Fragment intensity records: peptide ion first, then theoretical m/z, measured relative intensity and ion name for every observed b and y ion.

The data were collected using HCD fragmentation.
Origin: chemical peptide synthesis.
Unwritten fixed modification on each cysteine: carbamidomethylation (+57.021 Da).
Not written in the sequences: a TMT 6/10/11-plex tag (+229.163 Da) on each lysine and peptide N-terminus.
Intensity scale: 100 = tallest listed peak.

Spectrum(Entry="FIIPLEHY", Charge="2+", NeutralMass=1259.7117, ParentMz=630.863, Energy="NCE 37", ms2={942.586: (22, "b6"), 813.544: (17, "b5"), 700.460: (5, "b4"), 658.320: (7, "y5"), 603.407: (100, "b3"), 540.326: (4, "b7^2"), 490.323: (57, "b2"), 448.183: (4, "y3"), 377.239: (21, "b1"), 319.140: (33, "y2")})

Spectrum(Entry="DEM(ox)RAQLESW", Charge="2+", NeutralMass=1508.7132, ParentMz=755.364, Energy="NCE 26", ms2={1218.599: (11, "b8"), 1165.531: (29, "y9"), 1036.488: (23, "y8"), 976.472: (5, "b6"), 848.413: (5, "b5"), 777.376: (7, "b4"), 733.352: (10, "y6"), 662.314: (97, "y5"), 653.319: (69, "b9^2"), 609.803: (100, "b8^2"), 545.282: (19, "b7^2"), 534.256: (5, "y4"), 488.740: (7, "b6^2"), 474.240: (36, "b2"), 345.197: (39, "b1"), 292.129: (30, "y2"), 205.097: (15, "y1")})

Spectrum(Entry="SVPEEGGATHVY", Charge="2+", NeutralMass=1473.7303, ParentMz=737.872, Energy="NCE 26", ms2={1194.595: (2, "b10"), 1059.474: (5, "y10"), 1057.536: (32, "b9"), 956.489: (10, "b8"), 885.452: (3, "b7"), 833.379: (1, "y8"), 828.430: (2, "b6"), 771.409: (6, "b5"), 704.336: (2, "y7"), 647.335: (79, "b11^2"), 642.366: (4, "b4"), 597.801: (100, "b10^2"), 519.256: (3, "y4"), 418.208: (10, "y3"), 416.271: (11, "b2"), 317.202: (2, "b1"), 281.150: (1, "y2")})